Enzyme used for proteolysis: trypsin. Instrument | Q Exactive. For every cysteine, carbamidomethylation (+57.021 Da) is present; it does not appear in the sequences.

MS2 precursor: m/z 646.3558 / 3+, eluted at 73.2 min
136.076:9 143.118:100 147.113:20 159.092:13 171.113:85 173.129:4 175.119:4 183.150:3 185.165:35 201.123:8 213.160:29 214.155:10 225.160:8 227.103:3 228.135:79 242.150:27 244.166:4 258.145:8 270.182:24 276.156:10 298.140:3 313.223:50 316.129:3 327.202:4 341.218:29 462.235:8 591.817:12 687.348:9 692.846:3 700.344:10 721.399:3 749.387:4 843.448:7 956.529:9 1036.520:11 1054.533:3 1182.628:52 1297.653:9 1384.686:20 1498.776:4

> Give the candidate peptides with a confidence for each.
VAGIVLSDPELRPQWEK
Confidence: 0.99
Also possible: none

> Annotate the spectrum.
ion	m/z
y1	147.113
y2	276.156
y3	462.235
y5	687.348
y6	843.448
y7	956.529
y9	1182.628
y9(2+)	591.817
y10	1297.653
y11	1384.686
y11(2+)	692.846
y12(2+)	749.387
b2	171.113
b3	228.135
b4	341.218
y2-H2O	258.145
a2	143.118
a4	313.223
int. LS-CO	173.129
int. IV-CO	185.165
int. LS	201.123
int. IV	213.160
int. PE	227.103
int. AGI	242.150
int. GIV	270.182
int. WE	316.129
int. PELRPQ	721.399
immonium W	159.092

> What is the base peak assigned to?
m/z 143.118 is identified as a2, representing the first 2 residues (VA), charge 1+, minus CO.

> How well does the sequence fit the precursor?
m/z calculated: 646.3545. Resulting error: +1.9 ppm.

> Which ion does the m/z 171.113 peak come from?
mz=171.113; ion=b2; description=the first 2 residues (VA), charge 1+

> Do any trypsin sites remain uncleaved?
No.